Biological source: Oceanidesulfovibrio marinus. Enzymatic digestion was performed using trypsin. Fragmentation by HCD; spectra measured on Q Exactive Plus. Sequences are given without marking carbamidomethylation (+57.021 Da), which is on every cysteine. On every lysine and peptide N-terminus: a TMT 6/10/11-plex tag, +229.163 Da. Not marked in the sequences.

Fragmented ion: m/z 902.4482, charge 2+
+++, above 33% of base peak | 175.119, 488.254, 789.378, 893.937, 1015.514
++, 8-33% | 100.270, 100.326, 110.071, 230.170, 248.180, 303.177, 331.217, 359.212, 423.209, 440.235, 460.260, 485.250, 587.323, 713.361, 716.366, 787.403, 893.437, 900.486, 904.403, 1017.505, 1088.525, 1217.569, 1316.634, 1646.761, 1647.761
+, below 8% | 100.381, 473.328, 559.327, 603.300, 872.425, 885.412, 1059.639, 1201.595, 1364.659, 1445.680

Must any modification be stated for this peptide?
No modification to report.

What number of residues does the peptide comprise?
Length: 12 residues.

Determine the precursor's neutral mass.
1802.882 Da = 2 × (m/z − 1.00728).

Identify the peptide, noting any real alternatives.
EEVEAIDWYHQR (high, 99%)

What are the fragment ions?
110.071: Imm-H, 175.119: y1, 230.170: cleaved tag, 303.177: y2, 331.217: a1, 359.212: b1, 423.209: y3-NH3, 440.235: y3, 460.260: a2, 488.254: b2, 559.327: a3, 587.323: b3, 603.300: y4, 716.366: b4, 787.403: b5, 789.378: y5, 893.437: parent-H2O^2, 893.937: parent-NH3^2, 900.486: b6, 904.403: y6, 1015.514: b7, 1088.525: y8, 1201.595: b8, 1217.569: y9, 1316.634: y10, 1364.659: b9, 1445.680: y11

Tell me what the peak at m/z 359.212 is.
At m/z 359.212 the ion is b1, which denotes the first residue (E), charge 1+.

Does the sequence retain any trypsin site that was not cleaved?
The peptide contains none.

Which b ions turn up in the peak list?
b1, b2, b3, b4, b5, b6, b7, b8 and b9.